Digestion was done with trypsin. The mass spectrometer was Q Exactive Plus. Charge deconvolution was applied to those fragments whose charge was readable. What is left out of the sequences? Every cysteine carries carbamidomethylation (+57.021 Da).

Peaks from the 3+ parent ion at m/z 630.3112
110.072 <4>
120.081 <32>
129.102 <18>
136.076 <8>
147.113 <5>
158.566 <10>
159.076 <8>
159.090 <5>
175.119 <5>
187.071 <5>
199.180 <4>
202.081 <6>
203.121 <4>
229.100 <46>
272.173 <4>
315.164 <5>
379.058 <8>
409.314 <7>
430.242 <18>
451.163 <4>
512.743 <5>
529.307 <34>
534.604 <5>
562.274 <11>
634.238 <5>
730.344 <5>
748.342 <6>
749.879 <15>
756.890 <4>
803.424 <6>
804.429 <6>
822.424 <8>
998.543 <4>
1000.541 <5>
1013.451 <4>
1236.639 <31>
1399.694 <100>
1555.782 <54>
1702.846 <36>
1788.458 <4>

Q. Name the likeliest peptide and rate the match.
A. GEFGVYLVSDGSSRPYR
Estimated probability: 99%

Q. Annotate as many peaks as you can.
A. {"immonium F": 120.081, "immonium Y": 136.076, "a2": 159.076, "y1": 175.119, "b2": 187.071, "y9^2": 512.743, "y10^2": 562.274, "y13^2": 749.879, "y7": 822.424, "y11": 1236.639, "y12": 1399.694, "y14": 1555.782, "y15": 1702.846}